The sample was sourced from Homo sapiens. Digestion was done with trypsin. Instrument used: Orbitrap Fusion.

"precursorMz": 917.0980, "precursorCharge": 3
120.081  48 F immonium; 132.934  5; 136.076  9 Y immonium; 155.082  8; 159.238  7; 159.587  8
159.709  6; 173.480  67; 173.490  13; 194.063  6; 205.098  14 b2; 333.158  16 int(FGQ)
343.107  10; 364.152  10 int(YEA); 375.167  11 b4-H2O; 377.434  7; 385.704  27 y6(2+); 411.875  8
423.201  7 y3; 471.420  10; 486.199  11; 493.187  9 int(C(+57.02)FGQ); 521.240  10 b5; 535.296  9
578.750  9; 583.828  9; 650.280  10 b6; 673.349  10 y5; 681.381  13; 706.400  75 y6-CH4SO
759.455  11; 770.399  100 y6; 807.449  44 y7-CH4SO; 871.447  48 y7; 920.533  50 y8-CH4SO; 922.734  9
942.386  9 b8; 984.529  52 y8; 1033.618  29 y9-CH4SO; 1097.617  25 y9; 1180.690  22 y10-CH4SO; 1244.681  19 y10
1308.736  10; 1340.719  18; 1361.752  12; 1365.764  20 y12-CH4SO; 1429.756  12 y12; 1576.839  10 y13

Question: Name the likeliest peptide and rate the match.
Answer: FGSTQEYEAC(+57.02)FGQFILTPHIM(+15.99)TR (99%)

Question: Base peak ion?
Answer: Ion: y6. m/z: 770.399. Corresponds to the last 6 residues (PHIMTR), charge 1+.

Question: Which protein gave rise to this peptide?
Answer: Multifunctional protein CAD (CAD, P27708), residues 2152 to 2174.

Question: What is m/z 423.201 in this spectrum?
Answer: The peak at m/z 423.201 belongs to y3, i.e. the last 3 residues (MTR), charge 1+.

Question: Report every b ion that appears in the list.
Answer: b2, b5, b6 and b8.